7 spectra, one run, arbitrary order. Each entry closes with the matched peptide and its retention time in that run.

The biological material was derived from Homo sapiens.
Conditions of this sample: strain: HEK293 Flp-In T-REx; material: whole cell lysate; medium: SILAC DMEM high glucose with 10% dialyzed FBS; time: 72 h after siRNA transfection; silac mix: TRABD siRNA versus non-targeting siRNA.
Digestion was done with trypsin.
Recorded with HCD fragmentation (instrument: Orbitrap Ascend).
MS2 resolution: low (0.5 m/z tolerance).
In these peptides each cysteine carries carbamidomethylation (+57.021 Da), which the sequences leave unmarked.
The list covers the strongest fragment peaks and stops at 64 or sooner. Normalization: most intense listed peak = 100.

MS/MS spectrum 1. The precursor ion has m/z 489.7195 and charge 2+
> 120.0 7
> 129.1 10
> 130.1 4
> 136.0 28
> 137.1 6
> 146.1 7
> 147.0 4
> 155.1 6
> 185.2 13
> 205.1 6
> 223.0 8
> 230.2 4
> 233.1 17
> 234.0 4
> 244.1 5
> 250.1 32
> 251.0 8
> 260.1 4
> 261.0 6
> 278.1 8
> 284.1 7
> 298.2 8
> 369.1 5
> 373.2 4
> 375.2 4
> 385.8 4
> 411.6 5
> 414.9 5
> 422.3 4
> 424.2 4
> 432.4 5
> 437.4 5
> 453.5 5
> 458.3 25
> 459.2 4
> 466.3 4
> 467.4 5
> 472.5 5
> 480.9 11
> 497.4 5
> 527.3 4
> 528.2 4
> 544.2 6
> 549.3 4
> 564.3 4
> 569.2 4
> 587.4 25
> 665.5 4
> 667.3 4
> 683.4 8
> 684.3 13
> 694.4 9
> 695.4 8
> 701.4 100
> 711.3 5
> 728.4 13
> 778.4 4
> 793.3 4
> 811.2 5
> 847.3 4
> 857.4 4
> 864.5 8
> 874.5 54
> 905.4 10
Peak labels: 136.0 Imm-Y | 185.2 y1 | 250.1 a2 | 260.1 b2-18 | 261.0 b2-17 | 278.1 b2 | 298.2 y2 | 375.2 b3-17 | 458.3 y3 | 459.2 y3+i | 480.9 precursor-18^2 | 569.2 y4-18 | 587.4 y4 | 683.4 y5-18 | 684.3 y5-17 | 701.4 y5 | 864.5 y6
Putative peptide: NYNECIR(+10.01) (confidence 99%)
RT (min): 19.0

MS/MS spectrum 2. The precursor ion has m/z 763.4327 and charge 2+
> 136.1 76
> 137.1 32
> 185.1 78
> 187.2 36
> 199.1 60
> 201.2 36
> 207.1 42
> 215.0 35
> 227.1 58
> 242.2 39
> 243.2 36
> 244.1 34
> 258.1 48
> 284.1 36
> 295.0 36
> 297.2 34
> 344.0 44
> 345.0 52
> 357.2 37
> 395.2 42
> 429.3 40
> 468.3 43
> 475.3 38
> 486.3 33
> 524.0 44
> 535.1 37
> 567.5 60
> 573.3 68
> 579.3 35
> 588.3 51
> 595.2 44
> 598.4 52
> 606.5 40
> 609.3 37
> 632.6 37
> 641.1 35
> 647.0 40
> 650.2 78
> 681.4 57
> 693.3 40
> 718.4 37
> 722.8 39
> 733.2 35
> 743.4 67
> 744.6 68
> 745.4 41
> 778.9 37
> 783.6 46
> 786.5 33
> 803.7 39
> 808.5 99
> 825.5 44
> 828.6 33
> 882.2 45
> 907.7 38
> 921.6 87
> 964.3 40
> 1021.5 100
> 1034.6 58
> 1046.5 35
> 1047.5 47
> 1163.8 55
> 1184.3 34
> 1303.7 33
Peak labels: 185.1 y1 | 207.1 a2 | 284.1 y2 | 468.3 y4 | 567.5 y5 | 718.4 b6 | 808.5 y7 | 921.6 y8 | 1034.6 y9 | 1163.8 y10
Putative peptide: SFQEILQIVSPVR(+10.01) (confidence 99%)
RT (min): 68.7

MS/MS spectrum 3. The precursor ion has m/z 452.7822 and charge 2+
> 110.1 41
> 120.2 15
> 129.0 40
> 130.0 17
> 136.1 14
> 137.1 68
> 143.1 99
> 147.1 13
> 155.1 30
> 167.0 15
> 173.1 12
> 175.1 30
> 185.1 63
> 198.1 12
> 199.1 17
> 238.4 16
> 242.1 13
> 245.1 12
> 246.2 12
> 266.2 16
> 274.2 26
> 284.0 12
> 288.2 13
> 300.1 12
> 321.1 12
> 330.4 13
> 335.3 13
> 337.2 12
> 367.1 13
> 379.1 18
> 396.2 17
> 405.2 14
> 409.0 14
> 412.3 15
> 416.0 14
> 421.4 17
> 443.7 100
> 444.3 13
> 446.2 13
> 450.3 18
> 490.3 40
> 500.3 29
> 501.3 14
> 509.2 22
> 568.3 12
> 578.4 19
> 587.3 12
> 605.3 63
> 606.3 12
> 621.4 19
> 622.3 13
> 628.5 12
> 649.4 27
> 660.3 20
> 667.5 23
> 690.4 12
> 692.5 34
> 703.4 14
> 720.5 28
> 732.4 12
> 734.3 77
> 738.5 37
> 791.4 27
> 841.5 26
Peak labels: 185.1 y1 | 337.2 b3 | 443.7 precursor-18^2 | 450.3 b4 | 568.3 y5 | 578.4 b5 | 649.4 b6 | 667.5 y6 | 703.4 b7-17 | 720.5 b7 | 738.5 y7
Putative peptide: R(+10.01)AVLQAAR(+10.01) (confidence 99%)
RT (min): 15.6

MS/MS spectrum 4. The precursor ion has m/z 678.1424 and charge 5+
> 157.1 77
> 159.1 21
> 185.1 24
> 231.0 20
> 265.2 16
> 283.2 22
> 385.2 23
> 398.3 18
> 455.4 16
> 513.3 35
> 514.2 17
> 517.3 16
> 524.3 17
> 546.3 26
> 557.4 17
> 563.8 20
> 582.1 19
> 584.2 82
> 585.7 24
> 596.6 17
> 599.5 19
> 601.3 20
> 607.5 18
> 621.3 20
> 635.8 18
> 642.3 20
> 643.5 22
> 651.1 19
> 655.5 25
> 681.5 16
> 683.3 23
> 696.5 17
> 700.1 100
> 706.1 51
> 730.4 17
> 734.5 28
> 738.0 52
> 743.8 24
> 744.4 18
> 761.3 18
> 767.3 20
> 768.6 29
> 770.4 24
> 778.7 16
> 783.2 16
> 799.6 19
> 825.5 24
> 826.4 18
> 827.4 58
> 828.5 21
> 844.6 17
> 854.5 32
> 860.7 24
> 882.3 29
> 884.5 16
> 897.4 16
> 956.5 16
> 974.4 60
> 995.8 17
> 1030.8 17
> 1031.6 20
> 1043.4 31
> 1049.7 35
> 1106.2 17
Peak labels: 157.1 a2 | 159.1 Imm-W | 185.1 b2 | 265.2 y2-18 | 283.2 y2 | 398.3 y3 | 513.3 y4 | 584.2 y5 | 683.3 y6 | 770.4 y7 | 827.4 y8 | 828.5 y8+i | 854.5 b23^3 | 884.5 b9 | 974.4 y9 | 995.8 y17^2 | 1106.2 y30^3
Putative peptide: AIFTGHSAVVEDVAWHLLHESLFGSVADDQK(+8.01) (confidence 99%)
RT (min): 74.2

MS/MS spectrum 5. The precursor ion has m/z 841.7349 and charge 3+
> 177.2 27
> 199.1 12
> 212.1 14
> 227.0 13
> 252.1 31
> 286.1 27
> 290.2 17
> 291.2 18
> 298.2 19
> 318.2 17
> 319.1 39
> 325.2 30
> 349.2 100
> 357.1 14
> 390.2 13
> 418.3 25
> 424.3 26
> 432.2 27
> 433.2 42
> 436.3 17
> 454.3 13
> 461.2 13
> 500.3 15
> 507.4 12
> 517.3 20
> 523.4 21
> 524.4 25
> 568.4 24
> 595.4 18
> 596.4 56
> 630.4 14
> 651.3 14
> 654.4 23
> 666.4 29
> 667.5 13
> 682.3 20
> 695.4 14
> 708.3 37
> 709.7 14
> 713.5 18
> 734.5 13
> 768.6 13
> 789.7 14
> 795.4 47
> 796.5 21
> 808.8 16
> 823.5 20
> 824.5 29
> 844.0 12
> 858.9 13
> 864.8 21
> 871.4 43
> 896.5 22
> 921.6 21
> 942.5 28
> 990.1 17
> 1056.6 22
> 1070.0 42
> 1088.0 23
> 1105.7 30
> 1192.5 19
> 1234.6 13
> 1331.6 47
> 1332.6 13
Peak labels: 252.1 y2 | 286.1 b3 | 349.2 y3 | 418.3 y4-18 | 436.3 y4 | 651.3 y7 | 666.4 y13^2 | 682.3 b6 | 708.3 y8 | 734.5 y14^2 | 795.4 b7 | 796.5 b7+i | 864.8 y16^2 | 871.4 y9 | 896.5 b8 | 921.6 y17^2 | 942.5 y10 | 990.1 y18^2 | 1056.6 b9 | 1070.0 y19^2 | 1088.0 b20^2 | 1105.7 y11 | 1192.5 b10 | 1234.6 y12 | 1331.6 y13 | 1332.6 y13+i
Putative peptide: VGEVCHITCK(+8.01)PEYAYGSAGSPPK(+8.01) (confidence 99%)
RT (min): 38.0

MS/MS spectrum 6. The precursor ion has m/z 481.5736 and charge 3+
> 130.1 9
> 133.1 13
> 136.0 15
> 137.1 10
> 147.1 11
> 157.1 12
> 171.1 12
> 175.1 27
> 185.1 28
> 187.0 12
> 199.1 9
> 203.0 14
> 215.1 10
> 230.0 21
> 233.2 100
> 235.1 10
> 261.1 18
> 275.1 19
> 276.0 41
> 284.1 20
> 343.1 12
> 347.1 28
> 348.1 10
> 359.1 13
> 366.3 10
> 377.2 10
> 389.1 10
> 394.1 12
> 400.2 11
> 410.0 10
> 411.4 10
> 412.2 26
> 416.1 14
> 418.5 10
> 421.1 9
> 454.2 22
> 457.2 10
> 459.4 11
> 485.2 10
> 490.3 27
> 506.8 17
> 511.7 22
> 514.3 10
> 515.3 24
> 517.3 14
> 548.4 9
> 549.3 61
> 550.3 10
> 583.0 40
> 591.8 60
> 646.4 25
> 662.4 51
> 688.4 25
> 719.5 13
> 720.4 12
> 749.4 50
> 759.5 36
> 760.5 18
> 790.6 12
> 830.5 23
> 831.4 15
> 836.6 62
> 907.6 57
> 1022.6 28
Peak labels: 185.1 y1 | 233.2 a2 | 261.1 b2 | 284.1 y2 | 412.2 y3 | 421.1 b3 | 454.2 y8^2 | 511.7 y9^2 | 549.3 y4 | 550.3 y4+i | 583.0 y10-18^2 | 591.8 y10^2 | 662.4 y5 | 749.4 y6 | 836.6 y7 | 907.6 y8 | 1022.6 y9
Putative peptide: FICDASSLHQVR(+10.01) (confidence 99%)
RT (min): 34.7

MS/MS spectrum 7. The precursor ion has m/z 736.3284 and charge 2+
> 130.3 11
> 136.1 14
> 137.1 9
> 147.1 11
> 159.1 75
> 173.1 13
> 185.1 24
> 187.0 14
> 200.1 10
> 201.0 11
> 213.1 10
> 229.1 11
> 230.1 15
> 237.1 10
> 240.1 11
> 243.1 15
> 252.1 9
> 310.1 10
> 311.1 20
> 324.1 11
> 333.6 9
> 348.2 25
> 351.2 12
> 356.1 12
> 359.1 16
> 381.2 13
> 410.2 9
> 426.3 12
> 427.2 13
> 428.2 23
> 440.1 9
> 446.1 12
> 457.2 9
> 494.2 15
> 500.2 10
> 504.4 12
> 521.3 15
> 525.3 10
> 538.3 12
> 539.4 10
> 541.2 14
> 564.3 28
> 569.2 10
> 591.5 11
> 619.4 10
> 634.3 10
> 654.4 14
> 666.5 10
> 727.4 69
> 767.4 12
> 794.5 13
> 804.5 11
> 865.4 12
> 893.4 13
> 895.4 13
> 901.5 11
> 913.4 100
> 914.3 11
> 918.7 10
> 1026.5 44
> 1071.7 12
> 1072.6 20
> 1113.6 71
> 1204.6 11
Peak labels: 136.1 Imm-Y | 159.1 Imm-W | 173.1 b2 | 185.1 y1 | 348.2 y2 | 359.1 b3 | 428.2 b4-18 | 446.1 b4 | 457.2 y6^2 | 541.2 b5-18 | 564.3 y4 | 895.4 y6-18 | 913.4 y6 | 914.3 y6+i | 1026.5 y7 | 1113.6 y8
Putative peptide: DGWSLWYSEYR(+10.01) (confidence 99%)
RT (min): 62.6